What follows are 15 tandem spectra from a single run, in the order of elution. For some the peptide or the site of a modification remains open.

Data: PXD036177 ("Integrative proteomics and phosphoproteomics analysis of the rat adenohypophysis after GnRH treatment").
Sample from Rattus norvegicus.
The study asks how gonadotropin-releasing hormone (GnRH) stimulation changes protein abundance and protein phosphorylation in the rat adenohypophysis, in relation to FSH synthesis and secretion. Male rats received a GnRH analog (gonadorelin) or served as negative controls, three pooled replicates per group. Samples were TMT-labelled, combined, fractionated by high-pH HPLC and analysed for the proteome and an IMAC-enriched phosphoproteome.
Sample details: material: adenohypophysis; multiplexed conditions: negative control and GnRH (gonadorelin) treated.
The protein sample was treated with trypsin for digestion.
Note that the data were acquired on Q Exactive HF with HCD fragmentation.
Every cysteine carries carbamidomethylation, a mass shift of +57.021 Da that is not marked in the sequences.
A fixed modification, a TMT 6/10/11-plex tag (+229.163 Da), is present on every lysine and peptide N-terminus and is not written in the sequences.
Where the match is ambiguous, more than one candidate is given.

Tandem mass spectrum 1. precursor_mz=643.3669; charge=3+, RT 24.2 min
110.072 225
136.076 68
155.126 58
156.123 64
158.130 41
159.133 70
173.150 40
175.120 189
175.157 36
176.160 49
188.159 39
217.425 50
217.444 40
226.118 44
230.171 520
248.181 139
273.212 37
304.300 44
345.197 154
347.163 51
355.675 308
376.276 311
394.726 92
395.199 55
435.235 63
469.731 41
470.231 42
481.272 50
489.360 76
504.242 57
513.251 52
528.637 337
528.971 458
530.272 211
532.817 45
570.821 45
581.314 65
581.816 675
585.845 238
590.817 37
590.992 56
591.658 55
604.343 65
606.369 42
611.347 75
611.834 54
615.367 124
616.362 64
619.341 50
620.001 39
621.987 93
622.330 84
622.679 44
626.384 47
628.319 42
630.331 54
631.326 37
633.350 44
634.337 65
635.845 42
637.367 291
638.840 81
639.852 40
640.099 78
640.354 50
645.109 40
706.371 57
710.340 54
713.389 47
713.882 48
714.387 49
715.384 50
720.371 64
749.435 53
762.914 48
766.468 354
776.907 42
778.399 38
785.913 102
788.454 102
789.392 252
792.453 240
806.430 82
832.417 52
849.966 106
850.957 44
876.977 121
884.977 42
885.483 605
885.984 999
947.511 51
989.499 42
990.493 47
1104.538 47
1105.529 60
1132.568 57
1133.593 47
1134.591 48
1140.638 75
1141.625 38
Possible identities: none found

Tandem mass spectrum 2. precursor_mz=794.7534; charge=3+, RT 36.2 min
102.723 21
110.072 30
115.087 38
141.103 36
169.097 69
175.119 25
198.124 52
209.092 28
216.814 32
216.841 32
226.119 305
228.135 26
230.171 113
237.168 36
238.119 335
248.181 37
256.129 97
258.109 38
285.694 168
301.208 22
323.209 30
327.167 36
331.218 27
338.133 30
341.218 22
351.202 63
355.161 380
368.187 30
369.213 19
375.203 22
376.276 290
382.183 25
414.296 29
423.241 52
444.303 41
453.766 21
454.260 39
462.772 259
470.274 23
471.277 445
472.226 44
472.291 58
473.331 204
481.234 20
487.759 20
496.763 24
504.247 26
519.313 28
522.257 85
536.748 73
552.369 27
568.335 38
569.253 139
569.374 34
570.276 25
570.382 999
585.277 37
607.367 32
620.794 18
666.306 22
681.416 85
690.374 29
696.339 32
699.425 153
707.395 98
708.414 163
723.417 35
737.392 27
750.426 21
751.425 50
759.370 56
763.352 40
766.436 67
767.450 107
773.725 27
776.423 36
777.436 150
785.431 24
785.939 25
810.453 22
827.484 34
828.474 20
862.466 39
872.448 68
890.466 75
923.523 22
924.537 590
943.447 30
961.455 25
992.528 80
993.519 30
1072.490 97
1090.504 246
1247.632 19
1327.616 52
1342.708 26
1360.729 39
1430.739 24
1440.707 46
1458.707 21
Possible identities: {"SAT[Phospho]PPPTEPASLPQEPPK": 0.85, "S[Phospho]ATPPPTEPASLPQEPPK": 0.15}
The fragments leave the site open.
Formula: C98[13C]8H171N22[15N]2O35P
Share of listed intensity explained: 71%
Protein match: G3BP stress granule assembly factor 2 (G3bp2, A0ABK0L449)
Explained peaks (top candidate):
y3	570.382
y6	924.537
b3-H3PO4	471.277
int. PQE	355.161
int. PAS-H2O	238.119
int. PQ	226.119
y1	376.276
y6^2+	462.772
b8	1090.504
y2	473.331
y3^2+	285.694
y4	699.425
b3	569.253
cleaved tag	230.171
b8-H2O	1072.490
int. PAS	256.129
y4-H2O	681.416
int. PPPTE	522.257
b8-H3PO4	992.528
int. PA	169.097
b11-H2O	1327.616
int. PQ-CO	198.124
b12-H2O	1440.707
b5	763.352
b12-H3PO4	1360.729
y6-NH3^2+	454.260
int. QE	258.109
b4-H3PO4	568.335
y2^2+	237.168
int. PA-CO	141.103
y5	827.484
b7-H2O	943.447
y7^2+	519.313
y3-H2O	552.369
b7	961.455
y13^2+	810.453
b4	666.306
b12	1458.707
y6-H2O^2+	453.766
int. PASL	369.213

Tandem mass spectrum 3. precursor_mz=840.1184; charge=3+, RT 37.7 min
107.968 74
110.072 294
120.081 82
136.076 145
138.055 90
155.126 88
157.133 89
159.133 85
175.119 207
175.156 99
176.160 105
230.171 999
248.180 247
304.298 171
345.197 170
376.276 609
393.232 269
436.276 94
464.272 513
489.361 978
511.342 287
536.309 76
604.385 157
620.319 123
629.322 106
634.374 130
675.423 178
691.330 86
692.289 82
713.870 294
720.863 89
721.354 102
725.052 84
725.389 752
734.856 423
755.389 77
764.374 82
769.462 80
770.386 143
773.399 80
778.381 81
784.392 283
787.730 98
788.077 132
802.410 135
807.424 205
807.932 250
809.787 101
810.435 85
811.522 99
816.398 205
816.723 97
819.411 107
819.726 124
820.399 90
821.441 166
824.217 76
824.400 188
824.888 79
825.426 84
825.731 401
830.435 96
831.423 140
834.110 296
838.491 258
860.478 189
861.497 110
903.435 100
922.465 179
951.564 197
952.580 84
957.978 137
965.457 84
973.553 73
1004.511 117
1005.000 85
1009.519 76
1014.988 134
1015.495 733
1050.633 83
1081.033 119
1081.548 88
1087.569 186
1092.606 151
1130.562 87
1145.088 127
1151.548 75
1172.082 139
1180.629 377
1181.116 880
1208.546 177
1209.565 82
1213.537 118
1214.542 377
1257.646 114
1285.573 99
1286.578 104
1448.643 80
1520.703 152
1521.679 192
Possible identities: unknown

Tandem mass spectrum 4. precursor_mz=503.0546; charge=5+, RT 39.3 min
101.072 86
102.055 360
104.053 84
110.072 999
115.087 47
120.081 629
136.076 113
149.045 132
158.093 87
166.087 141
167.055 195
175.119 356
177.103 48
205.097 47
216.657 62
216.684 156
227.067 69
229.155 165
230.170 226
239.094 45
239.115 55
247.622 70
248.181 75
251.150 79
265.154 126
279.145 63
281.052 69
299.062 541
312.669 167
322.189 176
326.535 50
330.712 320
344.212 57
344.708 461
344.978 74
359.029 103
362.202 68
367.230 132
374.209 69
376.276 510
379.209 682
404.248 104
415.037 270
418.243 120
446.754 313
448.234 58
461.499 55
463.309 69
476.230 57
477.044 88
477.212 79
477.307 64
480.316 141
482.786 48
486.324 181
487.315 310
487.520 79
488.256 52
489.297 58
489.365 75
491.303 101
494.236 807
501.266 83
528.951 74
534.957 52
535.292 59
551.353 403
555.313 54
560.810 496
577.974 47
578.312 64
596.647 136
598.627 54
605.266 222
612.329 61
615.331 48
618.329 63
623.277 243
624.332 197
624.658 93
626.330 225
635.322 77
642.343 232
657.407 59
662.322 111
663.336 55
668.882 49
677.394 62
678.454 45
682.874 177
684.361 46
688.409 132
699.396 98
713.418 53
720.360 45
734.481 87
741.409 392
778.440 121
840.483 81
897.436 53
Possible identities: {"HLAHFGIDMLHTQGTEN[Deamidated]GFR": 0.90}
Formula: C108[13C]4H168N31[15N]O32S
Share of listed intensity explained: 53%
Protein match: Ubiquitin carboxyl-terminal hydrolase (Usp13, A0ABK0M4U5)
Explained peaks:
immonium H	110.072
y4	494.236
y3	379.209
immonium F	120.081
b8^2+	560.810
b4^2+	344.708
b3	551.353
immonium E	102.055
y1	175.119
b6^2+	446.754
y5	623.277
cleaved tag	230.170
b9^2+	626.330
y5-H2O	605.266
b10^2+	682.874
y2	322.189
b2	480.316
b14^3+	596.647
b1	367.230
b4	688.409
b5^2+	418.243
y1-NH3	158.093
immonium Q	101.072
immonium M	104.053
b11^3+	501.266
int. LH	251.150
y4-NH3	477.212
y4^2+	247.622
b8^3+	374.209
b12^3+ M+1	535.292
y4-H2O	476.230
int. HT	239.115
b12^3+	534.957
int. FG-CO	177.103
int. FG	205.097

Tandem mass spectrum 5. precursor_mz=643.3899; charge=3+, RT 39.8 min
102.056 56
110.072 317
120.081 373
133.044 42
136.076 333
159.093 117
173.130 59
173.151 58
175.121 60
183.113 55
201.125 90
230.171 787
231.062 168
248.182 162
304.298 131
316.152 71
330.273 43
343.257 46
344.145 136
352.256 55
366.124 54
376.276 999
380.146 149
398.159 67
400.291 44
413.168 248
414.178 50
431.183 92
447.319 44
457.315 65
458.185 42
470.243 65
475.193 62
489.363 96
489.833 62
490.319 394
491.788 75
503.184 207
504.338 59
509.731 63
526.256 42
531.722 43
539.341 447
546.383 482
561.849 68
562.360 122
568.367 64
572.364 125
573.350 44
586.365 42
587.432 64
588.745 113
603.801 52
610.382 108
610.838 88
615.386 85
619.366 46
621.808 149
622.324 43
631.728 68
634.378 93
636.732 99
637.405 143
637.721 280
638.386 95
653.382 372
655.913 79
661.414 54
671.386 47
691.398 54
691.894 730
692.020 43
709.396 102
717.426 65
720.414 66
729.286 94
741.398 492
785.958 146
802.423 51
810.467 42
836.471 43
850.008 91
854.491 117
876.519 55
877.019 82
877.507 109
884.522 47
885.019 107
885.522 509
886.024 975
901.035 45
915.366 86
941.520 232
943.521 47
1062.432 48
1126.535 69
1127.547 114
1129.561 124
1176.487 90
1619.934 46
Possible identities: unassigned

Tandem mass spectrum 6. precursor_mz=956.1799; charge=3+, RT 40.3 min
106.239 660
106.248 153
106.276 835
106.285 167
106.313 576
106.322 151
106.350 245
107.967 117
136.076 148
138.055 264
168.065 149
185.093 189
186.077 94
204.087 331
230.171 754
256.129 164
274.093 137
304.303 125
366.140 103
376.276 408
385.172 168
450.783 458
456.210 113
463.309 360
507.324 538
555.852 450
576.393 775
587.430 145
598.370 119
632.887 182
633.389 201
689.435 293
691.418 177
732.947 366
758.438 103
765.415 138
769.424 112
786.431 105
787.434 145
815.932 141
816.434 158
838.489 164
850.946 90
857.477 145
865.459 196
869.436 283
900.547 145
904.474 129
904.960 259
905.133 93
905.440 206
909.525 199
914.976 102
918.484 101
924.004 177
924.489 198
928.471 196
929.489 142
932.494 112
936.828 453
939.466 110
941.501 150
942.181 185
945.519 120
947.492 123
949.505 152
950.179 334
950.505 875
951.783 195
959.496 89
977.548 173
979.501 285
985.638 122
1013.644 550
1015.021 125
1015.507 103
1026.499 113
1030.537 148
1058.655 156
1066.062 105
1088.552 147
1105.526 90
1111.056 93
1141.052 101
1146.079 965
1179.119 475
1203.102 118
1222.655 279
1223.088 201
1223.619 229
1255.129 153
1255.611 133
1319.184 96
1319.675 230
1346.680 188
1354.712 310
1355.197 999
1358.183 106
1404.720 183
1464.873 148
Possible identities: {"KQTIENSQGAYQEAFDISK + a sodium ion in place of a proton (+21.982 Da) (site open)": 0.90}
Protein match: 14-3-3 protein theta (Ywhaq, P68255)
Explained peaks:
b16^2+	1146.079
parent-NH3^3+	950.505
y3	576.393
cleaved tag	230.171
y1	376.276
y2	463.309
parent-H2O^3+	950.179
b13^2+	979.501
y6	909.525
y4	691.418
y5	838.489
immonium Y	136.076
b15^2+	1088.552
b1	587.430
b14^2+	1015.021
b10^2+	769.424
b12^2+	914.976
b11^2+	850.946

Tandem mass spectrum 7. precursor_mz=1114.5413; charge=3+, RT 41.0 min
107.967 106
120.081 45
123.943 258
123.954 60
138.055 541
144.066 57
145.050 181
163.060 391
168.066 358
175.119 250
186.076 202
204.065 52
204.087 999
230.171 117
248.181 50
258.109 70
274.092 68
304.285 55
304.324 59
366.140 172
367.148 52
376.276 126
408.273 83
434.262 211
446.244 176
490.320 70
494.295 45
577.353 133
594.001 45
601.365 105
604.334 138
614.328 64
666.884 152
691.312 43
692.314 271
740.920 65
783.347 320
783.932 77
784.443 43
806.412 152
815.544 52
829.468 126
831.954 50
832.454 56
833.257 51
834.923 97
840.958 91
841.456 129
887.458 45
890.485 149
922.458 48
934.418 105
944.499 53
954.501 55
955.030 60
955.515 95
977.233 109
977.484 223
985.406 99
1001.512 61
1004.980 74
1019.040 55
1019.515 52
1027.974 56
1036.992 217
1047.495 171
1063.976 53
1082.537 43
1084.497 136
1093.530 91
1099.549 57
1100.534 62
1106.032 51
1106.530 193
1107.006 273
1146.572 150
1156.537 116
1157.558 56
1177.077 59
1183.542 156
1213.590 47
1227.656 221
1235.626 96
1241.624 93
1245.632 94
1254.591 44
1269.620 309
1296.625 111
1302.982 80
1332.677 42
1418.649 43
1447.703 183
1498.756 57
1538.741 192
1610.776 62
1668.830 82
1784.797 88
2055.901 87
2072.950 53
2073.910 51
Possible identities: {"GFP[Oxidation]GP[Oxidation]P[Oxidation]GPDGLP[Oxidation]GSM[Oxidation]GP[Oxidation]P[Oxidation]GTPSVDHGFLVTR": 0.35}
Explained peaks:
b11	1269.620
y1	175.119
y11	1227.656
y20^2+	1036.992
b2	434.262
y15^2+	806.412
b4	604.334
y7	829.468
cleaved tag	230.171
b10	1156.537
y16^2+	834.923
y21^2+	1093.530
y16	1668.830
y11^2+	614.328
y14	1498.756
y20-H2O^2+	1027.974
y20	2072.950
y8	944.499
immonium F	120.081
b7	887.458
b27-H2O^2+	1418.649

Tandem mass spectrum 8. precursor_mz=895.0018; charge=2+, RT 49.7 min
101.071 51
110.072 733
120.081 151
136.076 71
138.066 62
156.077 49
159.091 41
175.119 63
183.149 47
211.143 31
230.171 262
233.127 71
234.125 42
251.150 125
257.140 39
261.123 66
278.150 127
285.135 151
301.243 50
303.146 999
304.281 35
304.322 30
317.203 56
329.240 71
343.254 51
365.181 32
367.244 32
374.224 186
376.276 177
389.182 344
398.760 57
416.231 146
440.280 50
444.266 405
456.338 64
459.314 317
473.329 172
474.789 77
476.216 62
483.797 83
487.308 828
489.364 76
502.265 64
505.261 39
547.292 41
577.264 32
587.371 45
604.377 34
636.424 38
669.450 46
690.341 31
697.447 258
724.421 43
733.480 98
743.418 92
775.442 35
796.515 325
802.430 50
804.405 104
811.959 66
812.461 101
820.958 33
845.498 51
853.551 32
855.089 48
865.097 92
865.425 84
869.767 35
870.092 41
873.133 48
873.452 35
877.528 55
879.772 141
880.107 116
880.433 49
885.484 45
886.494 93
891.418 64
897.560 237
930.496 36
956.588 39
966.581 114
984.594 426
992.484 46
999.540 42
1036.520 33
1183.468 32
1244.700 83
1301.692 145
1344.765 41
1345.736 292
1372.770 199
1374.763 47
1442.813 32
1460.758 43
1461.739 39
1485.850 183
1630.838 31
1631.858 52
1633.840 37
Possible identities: {"VDPIVSFPVALSCR": 0.25}
Explained peaks:
b2	444.266
y12	1345.736
cleaved tag	230.171
immonium F	120.081
parent-NH3^2+	886.494
b1	329.240
y1	175.119
y7	802.430
a1	301.243
y13	1460.758
y9	1036.520

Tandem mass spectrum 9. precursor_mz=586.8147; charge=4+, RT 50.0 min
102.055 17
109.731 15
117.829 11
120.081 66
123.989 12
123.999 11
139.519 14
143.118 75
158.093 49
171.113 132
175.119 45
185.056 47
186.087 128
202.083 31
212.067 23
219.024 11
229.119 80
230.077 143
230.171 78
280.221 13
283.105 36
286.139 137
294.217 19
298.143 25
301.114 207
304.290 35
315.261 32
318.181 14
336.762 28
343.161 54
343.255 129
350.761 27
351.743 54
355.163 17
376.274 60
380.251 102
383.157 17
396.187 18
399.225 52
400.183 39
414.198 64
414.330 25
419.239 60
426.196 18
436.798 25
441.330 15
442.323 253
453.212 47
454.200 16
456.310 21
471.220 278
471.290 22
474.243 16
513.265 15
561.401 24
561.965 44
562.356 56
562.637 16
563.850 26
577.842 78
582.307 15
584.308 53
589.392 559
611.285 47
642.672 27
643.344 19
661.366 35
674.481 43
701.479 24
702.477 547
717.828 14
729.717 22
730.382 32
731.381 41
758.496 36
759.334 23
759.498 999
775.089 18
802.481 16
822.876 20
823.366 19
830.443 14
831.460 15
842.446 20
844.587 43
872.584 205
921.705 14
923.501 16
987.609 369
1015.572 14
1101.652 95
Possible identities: unidentified

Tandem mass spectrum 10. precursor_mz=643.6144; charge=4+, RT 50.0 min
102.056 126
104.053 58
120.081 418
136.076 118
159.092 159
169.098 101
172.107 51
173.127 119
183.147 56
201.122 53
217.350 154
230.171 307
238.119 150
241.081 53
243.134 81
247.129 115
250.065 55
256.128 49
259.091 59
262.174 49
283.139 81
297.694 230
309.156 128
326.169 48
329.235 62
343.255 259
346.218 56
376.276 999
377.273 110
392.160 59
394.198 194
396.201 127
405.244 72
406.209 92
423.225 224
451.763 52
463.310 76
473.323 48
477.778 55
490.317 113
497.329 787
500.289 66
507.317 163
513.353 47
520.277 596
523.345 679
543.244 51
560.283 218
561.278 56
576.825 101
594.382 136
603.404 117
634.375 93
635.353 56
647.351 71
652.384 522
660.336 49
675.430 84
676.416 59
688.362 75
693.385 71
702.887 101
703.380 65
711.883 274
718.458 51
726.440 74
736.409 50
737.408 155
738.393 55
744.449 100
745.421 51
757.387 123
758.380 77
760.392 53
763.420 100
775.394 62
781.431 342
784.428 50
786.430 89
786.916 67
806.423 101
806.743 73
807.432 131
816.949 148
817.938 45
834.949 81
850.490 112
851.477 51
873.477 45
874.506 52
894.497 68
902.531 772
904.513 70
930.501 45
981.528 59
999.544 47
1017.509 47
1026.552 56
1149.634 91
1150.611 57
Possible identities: {"LPGPPPNPPPIDPASLEEFK as its M+1 isotope": 0.99}
Formula: C115[13C]8H190N24[15N]2O33
Share of listed intensity explained: 58%
Protein match: Plasmalemma vesicle-associated protein (Plvap, Q9WV78)
Explained peaks:
y1	376.276
b3	497.329
b7	902.531
y2	523.345
int. PPPID	520.277
y3	652.384
immonium F	120.081
y4	781.431
cleaved tag	230.171
b1	343.255
int. PPID	423.225
int. PGPPPN	560.283
int. PAS-H2O	238.119
b4	594.382
int. PPN	309.156
immonium E	102.056
int. SL-CO	173.127
int. PA	169.098
y4-H2O	763.420
y3-H2O	634.375
int. PPPN	406.209
y8	1149.634
y12^2+	786.430
y13^2+	834.949
int. LE	243.134
int. EE	259.091
int. EE-H2O	241.081
int. SL	201.122
y2^2+	262.174
int. PAS	256.128
int. PID	326.169

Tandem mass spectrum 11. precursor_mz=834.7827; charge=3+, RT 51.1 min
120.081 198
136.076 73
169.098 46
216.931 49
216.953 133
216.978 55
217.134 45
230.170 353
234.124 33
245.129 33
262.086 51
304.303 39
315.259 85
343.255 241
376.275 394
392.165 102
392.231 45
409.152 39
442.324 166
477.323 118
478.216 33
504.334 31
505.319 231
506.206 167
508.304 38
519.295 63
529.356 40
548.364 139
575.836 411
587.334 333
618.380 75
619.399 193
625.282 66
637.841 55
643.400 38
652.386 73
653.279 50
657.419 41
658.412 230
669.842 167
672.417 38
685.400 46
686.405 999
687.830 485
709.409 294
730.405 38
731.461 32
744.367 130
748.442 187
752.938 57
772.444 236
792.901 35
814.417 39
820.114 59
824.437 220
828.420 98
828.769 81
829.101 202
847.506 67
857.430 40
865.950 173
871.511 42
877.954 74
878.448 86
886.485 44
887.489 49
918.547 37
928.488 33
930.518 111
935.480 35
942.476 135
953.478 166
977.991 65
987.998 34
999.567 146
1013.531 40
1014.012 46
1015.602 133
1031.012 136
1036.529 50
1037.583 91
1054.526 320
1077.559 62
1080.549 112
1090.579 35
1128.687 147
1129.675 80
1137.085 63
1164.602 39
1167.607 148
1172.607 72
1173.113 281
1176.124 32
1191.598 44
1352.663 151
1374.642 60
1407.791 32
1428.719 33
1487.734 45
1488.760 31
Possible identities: {"LVSQDNFGFDLPAVEAATK and a sodium ion in place of a proton (+21.982 Da), position not fixed by the fragments": 0.90}
Protein match: Spectrin beta chain (Sptbn1, A6JQC5)
Explained peaks:
y1	376.275
cleaved tag	230.170
b1	343.255
b5	772.444
parent-NH3^3+	829.101
immonium F	120.081
y4	619.399
y5	748.442
y14^2+	865.950
b2	442.324
y9	1128.687
y3	548.364
y17^2+	1031.012
y8	1015.602
y2	477.323
y18^2+	1080.549
a1	315.259
parent-H2O^3+	828.769
y6	847.506
b10	1374.642
b6 M+1	887.489
b11	1487.734
b6	886.485
b4	657.419
y14-NH3^2+	857.430
b3	529.356
y8^2+	508.304
y7	918.547
b8	1090.579

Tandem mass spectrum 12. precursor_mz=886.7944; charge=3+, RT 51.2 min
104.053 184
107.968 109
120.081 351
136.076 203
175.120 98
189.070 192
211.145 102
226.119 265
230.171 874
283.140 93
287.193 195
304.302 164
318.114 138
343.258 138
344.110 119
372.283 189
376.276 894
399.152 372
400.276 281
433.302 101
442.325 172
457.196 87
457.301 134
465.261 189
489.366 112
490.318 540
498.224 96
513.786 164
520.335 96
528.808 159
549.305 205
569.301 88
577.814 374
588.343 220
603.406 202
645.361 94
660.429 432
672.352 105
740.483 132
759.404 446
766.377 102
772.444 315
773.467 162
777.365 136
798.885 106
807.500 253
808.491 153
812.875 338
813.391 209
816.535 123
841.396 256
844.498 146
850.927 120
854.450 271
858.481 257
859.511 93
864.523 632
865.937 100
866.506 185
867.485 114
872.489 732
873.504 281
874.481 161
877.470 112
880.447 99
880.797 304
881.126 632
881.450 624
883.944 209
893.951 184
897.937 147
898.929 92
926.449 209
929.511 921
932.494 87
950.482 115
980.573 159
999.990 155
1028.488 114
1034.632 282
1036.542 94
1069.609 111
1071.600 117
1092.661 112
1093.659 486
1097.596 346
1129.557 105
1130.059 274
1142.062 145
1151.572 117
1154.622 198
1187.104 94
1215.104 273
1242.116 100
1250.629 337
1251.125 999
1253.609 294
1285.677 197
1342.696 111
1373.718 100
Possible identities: {"GIGMGNLGPAGMGMEGIGFGINK + a sodium ion in place of a proton (+21.982 Da) (site open)": 0.90}
Protein match: Heterogeneous nuclear ribonucleoprotein M (Hnrnpm, Q62826)
Explained peaks:
b8	929.511
y1	376.276
cleaved tag	230.171
b7	872.489
y6	864.523
parent-NH3^3+	881.126
y2	490.318
b6	759.404
y4	660.429
immonium F	120.081
b10	1097.596
parent-H2O^3+	880.797
y8	1034.632
b2	400.276
y21^2+	1130.059
int. GPA	226.119
y5	807.500
b4	588.343
y3	603.406
b11	1154.622
b12	1285.677
b1	287.193
int. GM	189.070
a2	372.283
immonium M	104.053
y16^2+	893.951
a7	844.498
b3	457.301
y17^2+	950.482
b13	1342.696
a10	1069.609
y11	1373.718
b5	645.361
int. GPAG	283.140

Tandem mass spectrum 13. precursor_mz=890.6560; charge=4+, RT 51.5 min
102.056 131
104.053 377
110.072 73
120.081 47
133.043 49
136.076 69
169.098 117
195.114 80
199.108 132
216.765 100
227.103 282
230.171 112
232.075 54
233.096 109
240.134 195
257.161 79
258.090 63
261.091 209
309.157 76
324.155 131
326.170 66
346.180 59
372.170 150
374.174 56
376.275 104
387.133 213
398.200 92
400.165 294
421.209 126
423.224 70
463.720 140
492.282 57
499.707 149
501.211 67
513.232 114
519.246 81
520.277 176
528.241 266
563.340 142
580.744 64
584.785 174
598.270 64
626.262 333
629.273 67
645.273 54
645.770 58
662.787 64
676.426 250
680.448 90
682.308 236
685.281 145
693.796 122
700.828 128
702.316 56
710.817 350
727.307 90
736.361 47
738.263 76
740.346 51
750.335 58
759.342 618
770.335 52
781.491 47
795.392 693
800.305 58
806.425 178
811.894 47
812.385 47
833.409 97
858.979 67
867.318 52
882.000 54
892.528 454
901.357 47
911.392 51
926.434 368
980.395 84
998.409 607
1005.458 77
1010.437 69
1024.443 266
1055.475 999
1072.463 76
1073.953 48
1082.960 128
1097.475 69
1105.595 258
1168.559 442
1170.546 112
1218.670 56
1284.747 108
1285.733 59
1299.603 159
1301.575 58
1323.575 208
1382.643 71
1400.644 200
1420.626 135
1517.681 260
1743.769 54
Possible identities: {"CEYLMELMTP[Oxidation]AACPEPPPEVPTDGDHDEL as its M+1 isotope": 0.75, "CEYLMELMTPAACP[Oxidation]EPPPEVPTDGDHDEL as its M+1 isotope": 0.15}
The fragments leave the site open.
Protein match: Glucosidase 2 subunit beta (Prkcsh, F7EM53)
Explained peaks (top candidate):
b6	1055.475
b4	795.392
y14^2+	759.342
y9	998.409
b7	1168.559
immonium M	104.053
b5	926.434
y13^2+	710.817
int. AACP	400.165
int. PE	227.103
y14	1517.681
b3	682.308
int. CPE	387.133
int. ME	261.091
y12	1323.575
b9	1400.644
int. PPPEV	520.277
b8	1299.603
y9^2+	499.707
y6	685.281
y13	1420.626
int. PT	199.108
int. PEP	324.155
immonium E	102.056
int. PEPP	421.209
y4	513.232
cleaved tag	230.171
int. MT	233.096
y9-H2O	980.395
b2	519.246
int. PP	195.114
immonium H	110.072
b9-H2O	1382.643
int. PPEV	423.224
y10	1097.475
immonium Y	136.076
int. PEV	326.170
int. CP	258.090
int. LMT	346.180
y7	800.305
y14-H2O^2+	750.335
int. LME	374.174
int. AC	232.075
y16	1743.769
immonium C(cam)	133.043
y8	901.357

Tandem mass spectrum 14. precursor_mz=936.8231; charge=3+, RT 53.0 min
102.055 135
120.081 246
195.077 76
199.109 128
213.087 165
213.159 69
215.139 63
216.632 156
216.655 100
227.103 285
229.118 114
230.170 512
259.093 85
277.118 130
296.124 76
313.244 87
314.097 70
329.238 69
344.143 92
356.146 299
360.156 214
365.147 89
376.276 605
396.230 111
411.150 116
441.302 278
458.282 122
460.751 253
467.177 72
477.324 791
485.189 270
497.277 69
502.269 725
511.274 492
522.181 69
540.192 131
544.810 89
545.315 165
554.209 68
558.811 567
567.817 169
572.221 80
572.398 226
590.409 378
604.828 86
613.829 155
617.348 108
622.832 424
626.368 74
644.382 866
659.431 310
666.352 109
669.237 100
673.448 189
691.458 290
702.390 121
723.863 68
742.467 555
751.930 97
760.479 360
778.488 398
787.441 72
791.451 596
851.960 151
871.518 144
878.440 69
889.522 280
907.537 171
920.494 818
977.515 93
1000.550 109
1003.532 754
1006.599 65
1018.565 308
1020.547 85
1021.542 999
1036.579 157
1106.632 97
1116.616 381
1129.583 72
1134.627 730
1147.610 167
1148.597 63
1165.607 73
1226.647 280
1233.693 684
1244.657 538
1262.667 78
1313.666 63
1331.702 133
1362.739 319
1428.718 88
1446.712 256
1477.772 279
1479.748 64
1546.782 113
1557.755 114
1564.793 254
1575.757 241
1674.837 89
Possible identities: no peptide assigned

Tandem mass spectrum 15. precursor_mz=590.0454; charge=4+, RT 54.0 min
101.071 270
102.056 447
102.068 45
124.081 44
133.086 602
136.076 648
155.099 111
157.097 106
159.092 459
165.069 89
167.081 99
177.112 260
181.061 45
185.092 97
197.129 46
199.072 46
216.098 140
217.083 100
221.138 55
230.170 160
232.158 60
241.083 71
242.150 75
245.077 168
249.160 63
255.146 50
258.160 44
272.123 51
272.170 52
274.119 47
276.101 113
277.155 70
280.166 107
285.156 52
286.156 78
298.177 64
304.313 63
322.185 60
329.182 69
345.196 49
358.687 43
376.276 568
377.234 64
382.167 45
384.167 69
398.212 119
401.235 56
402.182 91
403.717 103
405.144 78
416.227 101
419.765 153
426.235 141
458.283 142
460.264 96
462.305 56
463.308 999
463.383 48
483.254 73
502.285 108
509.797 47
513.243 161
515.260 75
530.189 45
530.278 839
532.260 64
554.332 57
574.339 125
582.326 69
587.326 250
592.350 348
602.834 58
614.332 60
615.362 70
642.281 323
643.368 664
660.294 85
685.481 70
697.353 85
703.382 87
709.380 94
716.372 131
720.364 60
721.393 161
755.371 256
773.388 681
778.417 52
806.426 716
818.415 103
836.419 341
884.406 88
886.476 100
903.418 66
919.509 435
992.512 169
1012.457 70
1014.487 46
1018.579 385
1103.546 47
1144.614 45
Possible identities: {"DLEEGIQALM[Oxidation]QELED[Dehydrated]GSPR": 0.70, "DLEEGIQALM[Oxidation]QELEDGS[Dehydrated]PR": 0.15}
The fragments leave the site open.
Protein match: Somatotropin (Gh1, P01244)
Explained peaks (top candidate):
b5	773.388
immonium E	102.056
y6	642.281
immonium Q	101.071
y7	755.371
b3	587.326
y5	513.243
cleaved tag	230.170
b2	458.283
b4	716.372
y4-H2O	398.212
y4	416.227
b6	886.476
y8	884.406
y9	1012.457
y2	272.170
y2-NH3	255.146
b1	345.196